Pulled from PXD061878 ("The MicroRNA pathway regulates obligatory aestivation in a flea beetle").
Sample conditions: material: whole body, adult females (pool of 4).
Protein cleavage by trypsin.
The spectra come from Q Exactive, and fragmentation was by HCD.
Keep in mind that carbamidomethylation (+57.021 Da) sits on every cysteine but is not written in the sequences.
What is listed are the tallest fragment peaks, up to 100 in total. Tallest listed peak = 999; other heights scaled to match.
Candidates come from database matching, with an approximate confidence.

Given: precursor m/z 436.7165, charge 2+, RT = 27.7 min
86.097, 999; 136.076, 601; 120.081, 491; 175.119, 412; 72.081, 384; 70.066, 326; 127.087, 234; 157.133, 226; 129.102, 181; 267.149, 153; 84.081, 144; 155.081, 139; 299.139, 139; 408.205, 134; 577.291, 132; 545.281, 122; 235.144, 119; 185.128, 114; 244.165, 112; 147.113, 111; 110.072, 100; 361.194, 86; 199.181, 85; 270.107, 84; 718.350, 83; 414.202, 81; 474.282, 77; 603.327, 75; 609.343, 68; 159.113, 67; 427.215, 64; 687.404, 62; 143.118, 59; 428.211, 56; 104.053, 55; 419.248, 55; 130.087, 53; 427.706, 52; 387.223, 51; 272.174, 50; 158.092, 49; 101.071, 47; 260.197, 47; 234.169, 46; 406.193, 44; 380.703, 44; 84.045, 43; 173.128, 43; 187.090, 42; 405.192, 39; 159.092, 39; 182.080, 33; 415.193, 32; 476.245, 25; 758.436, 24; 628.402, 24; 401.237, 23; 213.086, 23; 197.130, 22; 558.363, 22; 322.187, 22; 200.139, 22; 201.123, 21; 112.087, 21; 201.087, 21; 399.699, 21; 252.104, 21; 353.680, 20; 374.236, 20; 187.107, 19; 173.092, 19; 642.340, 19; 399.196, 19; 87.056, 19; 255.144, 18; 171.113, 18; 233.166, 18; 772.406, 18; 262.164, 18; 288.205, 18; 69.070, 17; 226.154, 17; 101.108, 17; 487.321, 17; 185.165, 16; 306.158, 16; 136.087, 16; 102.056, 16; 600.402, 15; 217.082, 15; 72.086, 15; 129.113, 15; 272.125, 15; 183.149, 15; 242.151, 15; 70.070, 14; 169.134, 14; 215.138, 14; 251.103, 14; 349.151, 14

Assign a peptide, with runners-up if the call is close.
{"GPDEIWR": "near certain"}

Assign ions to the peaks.
70.066  immonium P
84.045  immonium E-H2O
86.097  immonium L/I
102.056  immonium E
112.087  immonium R-NH3
127.087  a2
129.113  immonium R
155.081  b2
158.092  y1-NH3
159.092  immonium W
175.119  y1
270.107  b3
361.194  y2
399.196  y6-H2O^2+
408.205  y6^2+
427.706  precursor-H2O^2+
428.211  precursor-H2O^2+ isotope
474.282  y3
603.327  y4
718.350  y5

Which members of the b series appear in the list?
b2 and b3.

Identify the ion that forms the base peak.
The signal at m/z 86.097 is annotated immonium L/I: the immonium ion of leucine or isoleucine.

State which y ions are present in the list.
y1, y2, y3, y4, y5 and y6.

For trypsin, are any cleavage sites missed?
Zero missed sites.